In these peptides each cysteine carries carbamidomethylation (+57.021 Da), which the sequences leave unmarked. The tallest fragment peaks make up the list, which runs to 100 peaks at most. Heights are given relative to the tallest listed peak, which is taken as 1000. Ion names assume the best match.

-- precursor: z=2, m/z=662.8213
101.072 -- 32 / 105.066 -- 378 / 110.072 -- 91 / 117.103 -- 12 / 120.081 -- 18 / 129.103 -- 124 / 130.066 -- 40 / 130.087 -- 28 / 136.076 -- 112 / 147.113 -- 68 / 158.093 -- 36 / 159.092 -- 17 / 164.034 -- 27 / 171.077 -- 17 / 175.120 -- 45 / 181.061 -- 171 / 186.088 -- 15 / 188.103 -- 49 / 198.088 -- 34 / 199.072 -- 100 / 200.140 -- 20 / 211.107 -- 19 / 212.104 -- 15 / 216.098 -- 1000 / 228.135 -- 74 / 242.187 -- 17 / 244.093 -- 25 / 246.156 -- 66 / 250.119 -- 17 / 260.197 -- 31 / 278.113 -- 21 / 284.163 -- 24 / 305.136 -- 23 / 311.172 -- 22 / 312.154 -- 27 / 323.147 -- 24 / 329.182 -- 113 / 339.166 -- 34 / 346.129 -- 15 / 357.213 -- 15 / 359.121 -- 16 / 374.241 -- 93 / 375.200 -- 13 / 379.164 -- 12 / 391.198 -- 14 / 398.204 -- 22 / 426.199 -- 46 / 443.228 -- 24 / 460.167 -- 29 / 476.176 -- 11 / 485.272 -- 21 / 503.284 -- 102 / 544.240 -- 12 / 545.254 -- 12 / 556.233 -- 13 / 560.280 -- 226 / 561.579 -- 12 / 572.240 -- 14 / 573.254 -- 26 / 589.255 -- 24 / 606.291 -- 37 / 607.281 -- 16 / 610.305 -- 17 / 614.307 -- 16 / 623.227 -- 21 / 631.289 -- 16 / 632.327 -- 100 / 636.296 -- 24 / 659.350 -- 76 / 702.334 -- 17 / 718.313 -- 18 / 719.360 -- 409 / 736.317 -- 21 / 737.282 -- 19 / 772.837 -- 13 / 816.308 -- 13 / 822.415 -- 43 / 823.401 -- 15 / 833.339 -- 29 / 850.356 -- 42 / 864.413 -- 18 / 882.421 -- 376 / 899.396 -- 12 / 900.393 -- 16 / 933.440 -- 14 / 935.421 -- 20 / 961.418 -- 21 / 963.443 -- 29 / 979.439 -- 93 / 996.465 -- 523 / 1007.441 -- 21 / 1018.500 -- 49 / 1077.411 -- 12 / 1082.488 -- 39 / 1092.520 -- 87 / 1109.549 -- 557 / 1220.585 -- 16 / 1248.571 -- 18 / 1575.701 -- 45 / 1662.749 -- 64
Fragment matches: y1 (147.113) | y2 (260.197) | y3 (374.241) | y4 (503.284) | y5 (632.327) | y6 (719.360) | y7 (882.421) | y8 (996.465) | y9 (1109.549) | b2 (216.098) | b3 (329.182) | b4 (443.228) | b5 (606.291) | y1-18 (129.103) | y1-17 (130.087) | y2-18 (242.187) | y3-17 (357.213) | y4-18 (485.272) | y6-17 (702.334) | y7-18 (864.413) | y8-17 (979.439) | y9-17 (1092.520) | y10-17 (1220.585) | y10-18(2+) (610.305) | b2-18 (198.088) | b2-17 (199.072) | b3-18 (311.172) | b3-17 (312.154) | b4-17 (426.199) | a2 (188.103) | int(LN-28) (200.140) | int(LN) (228.135) | int(EN) (244.093) | int(NY-28) (250.119) | int(NY) (278.113) | int(LNY) (391.198) | int(SEEN) (460.167) | Q immonium (101.072) | Y immonium (136.076)
Hits:
1) SQLNYSEENLK (confident, 99%)
Modifications: none
Theoretical neutral mass: 1323.6307 Da
Precursor error: -2.0 ppm
Intensity explained: 67%
Cleavages seen: 9 of 10
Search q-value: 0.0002
Precursor neutral mass: 1323.628 Da

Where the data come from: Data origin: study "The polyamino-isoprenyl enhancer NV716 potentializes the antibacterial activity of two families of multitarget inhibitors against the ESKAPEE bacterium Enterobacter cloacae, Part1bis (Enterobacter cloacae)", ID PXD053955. Source organism: Enterobacter cloacae. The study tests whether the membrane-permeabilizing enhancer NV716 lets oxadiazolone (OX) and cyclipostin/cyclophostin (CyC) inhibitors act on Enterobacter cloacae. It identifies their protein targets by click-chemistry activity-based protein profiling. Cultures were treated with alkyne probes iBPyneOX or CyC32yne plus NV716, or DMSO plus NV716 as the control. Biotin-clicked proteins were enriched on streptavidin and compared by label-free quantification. Experimental condition: strain: ATCC 23355; material: cell lysate; extract: streptavidin enrichment of click-labelled proteins. Peptides were produced with trypsin as the protease. Which instrument? Q Exactive Plus. Fragment peaks have been charge-reduced to 1+ wherever their charge could be determined.